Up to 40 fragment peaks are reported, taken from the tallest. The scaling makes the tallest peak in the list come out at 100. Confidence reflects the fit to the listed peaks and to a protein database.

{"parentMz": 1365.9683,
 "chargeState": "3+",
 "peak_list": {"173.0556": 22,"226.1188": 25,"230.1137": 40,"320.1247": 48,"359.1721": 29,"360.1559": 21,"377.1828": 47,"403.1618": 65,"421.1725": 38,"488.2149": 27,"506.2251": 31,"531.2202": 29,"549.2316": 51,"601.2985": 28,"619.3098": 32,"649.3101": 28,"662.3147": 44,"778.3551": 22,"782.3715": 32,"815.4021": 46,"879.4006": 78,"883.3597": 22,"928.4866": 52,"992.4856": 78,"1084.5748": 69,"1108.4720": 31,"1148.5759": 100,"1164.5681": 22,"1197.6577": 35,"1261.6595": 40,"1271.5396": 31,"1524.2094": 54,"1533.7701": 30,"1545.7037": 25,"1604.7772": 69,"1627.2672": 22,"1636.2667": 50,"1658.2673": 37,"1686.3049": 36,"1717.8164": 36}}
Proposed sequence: not identified
Observed mass: 4094.883 Da

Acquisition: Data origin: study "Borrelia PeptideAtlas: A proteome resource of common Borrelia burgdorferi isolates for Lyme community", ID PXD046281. The sample analysed here came from Borreliella burgdorferi. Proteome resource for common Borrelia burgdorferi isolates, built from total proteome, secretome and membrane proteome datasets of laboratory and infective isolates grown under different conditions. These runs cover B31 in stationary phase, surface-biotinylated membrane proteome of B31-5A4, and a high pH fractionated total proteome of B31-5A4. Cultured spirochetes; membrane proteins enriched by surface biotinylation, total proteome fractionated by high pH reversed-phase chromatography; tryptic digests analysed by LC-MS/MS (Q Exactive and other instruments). Experimental condition: run type: fraction series; strain: B31-5A4; extract: total proteome, high pH reversed-phase fractionation; fraction: fraction 8.